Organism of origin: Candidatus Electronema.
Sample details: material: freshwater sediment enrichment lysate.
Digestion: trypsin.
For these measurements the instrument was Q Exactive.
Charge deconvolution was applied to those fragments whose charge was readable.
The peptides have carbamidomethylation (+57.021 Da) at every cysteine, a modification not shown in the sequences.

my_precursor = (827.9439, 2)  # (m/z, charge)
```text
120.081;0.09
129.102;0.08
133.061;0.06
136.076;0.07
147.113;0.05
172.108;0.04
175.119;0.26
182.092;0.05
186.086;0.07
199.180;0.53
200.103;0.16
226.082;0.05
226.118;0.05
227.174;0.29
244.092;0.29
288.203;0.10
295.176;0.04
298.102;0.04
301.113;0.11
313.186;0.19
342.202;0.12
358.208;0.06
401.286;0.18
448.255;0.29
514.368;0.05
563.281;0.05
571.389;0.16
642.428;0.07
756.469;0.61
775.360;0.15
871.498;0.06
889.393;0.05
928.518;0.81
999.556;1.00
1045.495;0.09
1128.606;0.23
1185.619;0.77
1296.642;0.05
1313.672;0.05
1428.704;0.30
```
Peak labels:
y(1) +R: 175.119
y(2) +L: 288.203
y(3) +L: 401.286
y(6) +IGA: 642.428
y(7) +N: 756.469
y(8) +D: 871.498
y(9) +G: 928.518
y(10) +A: 999.556
y(13) +EGQ: 1313.672
y(14) +D: 1428.704
b(2) +IL: 227.174
b(3) +D: 342.202
y(13)-NH3: 1296.642
a(2): 199.180
int(QA-CO): 172.108
int(GQ): 186.086
int(QA): 200.103
int(AGD): 244.092
Top candidate: ILDEGQAGDNIGALLR
Conf.: very strong, 99%
Also possible: nothing close
Modified residues: none
Formula: C70H119N21O25
Monoisotopic mass: 1653.8686 Da
Mass error: +2.8 ppm
Bond coverage: 10 of 15
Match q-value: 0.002
Source protein: Elongation factor Tu (tuf, A0A521G4R6)
Position in protein: 267-282